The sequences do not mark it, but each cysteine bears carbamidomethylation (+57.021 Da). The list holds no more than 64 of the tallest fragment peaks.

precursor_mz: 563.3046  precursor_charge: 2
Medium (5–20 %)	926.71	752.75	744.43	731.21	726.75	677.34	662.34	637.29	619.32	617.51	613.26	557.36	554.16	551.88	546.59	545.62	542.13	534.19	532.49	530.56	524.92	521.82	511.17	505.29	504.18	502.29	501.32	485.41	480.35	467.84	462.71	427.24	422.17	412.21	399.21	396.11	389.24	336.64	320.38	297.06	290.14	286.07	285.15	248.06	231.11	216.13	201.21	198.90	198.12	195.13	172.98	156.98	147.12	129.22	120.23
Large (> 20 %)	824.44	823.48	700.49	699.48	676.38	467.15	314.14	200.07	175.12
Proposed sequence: AQNIPVEQAR - high
Elemental formula: C47H80N16O16
Theoretical neutral mass: 1124.5938 Da
Bond coverage: 4 of 9
Order not fixed by the main ion series: A1-Q2, P5-A9
Annotation:
175.12,y1
699.48,y6
200.07,b2
314.14,b3
427.24,b4
156.98,y1-H2O
297.06,b3-NH3
399.21,a4
554.16,p-H2O++
700.49,y6 iso1

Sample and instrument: Sample organism: Methylorubrum extorquens PA1. Conditions of this sample: strain: PA1; material: bacterial cells; setting: in planta (Arabidopsis thaliana phyllosphere). Protease: trypsin. Mass spectrometer: Orbitrap Fusion. Fragmentation method: HCD. Fragment masses are of low resolution, good to about 0.5 m/z.